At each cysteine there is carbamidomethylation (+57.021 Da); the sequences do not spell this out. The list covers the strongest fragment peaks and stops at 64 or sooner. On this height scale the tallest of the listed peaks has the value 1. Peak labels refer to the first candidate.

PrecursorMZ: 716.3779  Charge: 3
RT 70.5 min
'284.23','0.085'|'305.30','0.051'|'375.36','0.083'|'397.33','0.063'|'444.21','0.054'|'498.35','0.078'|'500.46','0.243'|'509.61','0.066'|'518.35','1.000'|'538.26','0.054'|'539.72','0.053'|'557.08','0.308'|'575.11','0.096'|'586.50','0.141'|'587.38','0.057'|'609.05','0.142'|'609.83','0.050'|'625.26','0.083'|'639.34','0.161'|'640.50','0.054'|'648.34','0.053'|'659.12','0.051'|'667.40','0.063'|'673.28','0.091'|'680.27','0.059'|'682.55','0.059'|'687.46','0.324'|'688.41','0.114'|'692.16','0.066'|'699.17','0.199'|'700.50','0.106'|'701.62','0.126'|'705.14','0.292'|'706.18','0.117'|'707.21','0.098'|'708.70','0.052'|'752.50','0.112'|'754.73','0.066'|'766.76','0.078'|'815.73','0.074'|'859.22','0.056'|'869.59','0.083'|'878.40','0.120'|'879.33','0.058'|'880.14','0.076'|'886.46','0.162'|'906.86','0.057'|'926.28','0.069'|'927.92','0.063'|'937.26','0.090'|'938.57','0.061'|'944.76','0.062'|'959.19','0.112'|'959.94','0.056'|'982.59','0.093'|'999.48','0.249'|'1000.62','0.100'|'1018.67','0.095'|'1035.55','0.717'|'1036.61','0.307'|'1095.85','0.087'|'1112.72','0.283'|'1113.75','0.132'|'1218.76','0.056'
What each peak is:
y4: 538.26
y5: 639.34
y6: 752.50
y7: 938.57
y8: 1035.55
y8^2: 518.35
y9^2: 575.11
y11^2: 687.46
b4: 444.21
b8: 886.46
b9: 999.48
b9^2: 500.46
b10: 1112.72
b10^2: 557.08
y5 iso1: 640.50
b9 iso1: 1000.62
y8 iso1: 1036.61
b10 iso1: 1113.75
Matches: {"LSNEQSNLLIPWLTNYNK": "99%"}
PTMs: none; Molecular formula: C97H151N25O30; Calculated mass: 2146.1059 Da; Mass error: +2.8 ppm; Bond coverage: 9 of 17; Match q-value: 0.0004; Neutral mass: 2146.112 Da

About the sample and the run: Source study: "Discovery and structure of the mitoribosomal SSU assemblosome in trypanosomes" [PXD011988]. Sample organism: Trypanosoma brucei brucei TREU927. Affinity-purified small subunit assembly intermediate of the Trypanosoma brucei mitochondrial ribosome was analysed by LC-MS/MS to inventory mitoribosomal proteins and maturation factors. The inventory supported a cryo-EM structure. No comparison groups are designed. The protease used was trypsin. Acquisition was done on LTQ Orbitrap Elite. Fragment masses are of low resolution, good to about 0.5 m/z.